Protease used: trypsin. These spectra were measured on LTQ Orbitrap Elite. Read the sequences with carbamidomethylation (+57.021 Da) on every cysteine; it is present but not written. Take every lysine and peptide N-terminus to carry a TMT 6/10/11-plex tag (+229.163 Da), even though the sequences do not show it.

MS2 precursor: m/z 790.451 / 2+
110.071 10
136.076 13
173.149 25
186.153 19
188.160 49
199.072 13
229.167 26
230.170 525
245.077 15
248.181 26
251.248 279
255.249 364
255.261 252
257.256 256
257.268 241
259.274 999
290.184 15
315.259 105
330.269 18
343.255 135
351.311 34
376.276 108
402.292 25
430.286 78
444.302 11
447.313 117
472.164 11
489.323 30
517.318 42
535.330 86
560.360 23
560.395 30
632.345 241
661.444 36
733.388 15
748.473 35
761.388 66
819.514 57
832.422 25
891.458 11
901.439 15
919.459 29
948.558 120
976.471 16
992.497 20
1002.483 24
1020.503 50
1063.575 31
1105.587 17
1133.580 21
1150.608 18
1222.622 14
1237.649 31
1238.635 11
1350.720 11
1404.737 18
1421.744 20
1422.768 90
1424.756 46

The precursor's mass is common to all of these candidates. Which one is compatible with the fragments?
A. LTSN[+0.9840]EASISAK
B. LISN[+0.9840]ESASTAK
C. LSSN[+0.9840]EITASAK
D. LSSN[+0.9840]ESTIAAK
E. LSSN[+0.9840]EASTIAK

LSSN[+0.9840]EASTIAK, labeled E. b and y ions matched to peaks: 6 for A, 5 for B, 13 for C, 13 for D and 19 for E.

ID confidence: 99%
Identified fragments:
- 230.170: intact tag
- 315.259: a1
- 343.255: b1
- 376.276: y1
- 402.292: a2
- 430.286: b2
- 447.313: y2
- 489.323: a3
- 517.318: b3
- 560.395: y3
- 632.345: b4
- 661.444: y4
- 733.388: a5
- 748.473: y5
- 761.388: b5
- 819.514: y6
- 832.422: b6
- 891.458: a7
- 901.439: b7-H2O
- 919.459: b7
- 948.558: y7
- 1002.483: b8-H2O
- 1020.503: b8
- 1063.575: y8
- 1105.587: a9
- 1133.580: b9
- 1150.608: y9
- 1237.649: y10